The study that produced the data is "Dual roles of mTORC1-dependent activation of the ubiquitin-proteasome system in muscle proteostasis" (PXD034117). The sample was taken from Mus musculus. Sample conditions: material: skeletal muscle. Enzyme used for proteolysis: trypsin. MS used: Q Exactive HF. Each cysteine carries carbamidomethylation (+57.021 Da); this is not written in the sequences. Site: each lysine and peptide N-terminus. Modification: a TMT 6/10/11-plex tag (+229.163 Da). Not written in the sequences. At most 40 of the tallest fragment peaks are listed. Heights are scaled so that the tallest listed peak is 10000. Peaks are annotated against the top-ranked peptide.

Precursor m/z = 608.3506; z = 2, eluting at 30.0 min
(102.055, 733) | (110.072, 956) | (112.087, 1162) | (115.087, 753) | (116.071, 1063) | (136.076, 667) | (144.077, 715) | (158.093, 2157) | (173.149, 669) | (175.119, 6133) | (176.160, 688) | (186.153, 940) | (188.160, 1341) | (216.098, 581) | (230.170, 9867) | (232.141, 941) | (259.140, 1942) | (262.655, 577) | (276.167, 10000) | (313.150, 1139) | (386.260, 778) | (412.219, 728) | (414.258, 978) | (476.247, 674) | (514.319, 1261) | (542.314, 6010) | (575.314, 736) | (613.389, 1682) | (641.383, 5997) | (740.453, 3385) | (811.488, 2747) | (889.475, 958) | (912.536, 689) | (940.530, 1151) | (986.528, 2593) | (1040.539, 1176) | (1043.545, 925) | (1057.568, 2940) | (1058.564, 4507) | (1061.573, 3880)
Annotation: 276.167 y2 | 230.170 cleaved tag | 175.119 y1 | 542.314 b3 | 641.383 b4 | 740.453 b5 | 811.488 b6 | 158.093 y1-NH3 | 259.140 y2-NH3 | 613.389 a4 | 514.319 a3 | 112.087 imm. R-NH3 | 940.530 b7 | 414.258 b2 | 889.475 y8 | 386.260 a2 | 575.314 y5 | 102.055 imm. E | 912.536 a7 | 476.247 y4 | 216.098 SQ internal
Hits: {"PSQVVAETR": 0.99}
Modified residues: only the fixed ones
Calculated monoisotopic mass: 1214.6822 Da
Matched intensity: 69%
Bond coverage: 8 of 8
Source protein: Elongation factor 2 (Eef2, P58252)
Residues: 831-839
Protein's organism: Mus musculus
Observed mass: 1214.687 Da
Residues whose order the peaks leave open: none